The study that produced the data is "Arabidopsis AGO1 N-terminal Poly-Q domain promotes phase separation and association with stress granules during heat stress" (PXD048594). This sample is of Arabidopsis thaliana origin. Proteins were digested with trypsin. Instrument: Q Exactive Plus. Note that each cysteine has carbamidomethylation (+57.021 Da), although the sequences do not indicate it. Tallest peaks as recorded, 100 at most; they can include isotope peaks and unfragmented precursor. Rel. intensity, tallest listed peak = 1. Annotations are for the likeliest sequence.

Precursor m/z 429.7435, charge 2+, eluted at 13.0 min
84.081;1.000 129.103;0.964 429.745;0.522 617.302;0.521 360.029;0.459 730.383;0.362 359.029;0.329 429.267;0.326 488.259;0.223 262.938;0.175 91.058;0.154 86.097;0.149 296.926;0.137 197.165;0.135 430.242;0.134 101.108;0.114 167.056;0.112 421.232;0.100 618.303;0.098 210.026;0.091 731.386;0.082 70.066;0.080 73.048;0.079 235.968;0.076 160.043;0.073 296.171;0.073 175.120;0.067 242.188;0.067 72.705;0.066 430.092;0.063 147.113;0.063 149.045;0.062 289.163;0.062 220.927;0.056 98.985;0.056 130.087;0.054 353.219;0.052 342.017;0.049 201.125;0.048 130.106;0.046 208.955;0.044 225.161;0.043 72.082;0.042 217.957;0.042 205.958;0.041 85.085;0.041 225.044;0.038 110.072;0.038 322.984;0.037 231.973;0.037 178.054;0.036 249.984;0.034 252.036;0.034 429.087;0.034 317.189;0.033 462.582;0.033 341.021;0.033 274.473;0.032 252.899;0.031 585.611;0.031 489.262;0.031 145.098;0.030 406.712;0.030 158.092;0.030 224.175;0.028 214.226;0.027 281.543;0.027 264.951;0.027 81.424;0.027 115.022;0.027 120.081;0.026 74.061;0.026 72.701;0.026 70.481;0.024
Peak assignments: {"175.120": "y(1)", "289.163": "y(3)", "488.259": "y(5)", "617.302": "y(6)", "730.383": "y(7)", "242.188": "b(2)", "158.092": "y(1)-17", "224.175": "b(2)-18", "225.161": "b(2)-17", "353.219": "b(3)-18", "101.108": "a(1)", "421.232": "precursor-17(2+)", "429.745": "precursor(2+)", "84.081": "imm. K-17", "86.097": "imm. L/I", "85.085": "imm. K-17 iso1", "430.242": "precursor(2+) iso1", "489.262": "y(5) iso1", "618.303": "y(6) iso1", "731.386": "y(7) iso1"}
Candidate: KLEAQGGR
Match confidence: high
Modified residues: none | Elemental formula: C35H63N13O12 | Backbone bonds with an ion: 5 of 7 | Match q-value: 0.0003 | Residues the ladder does not order: A4-Q5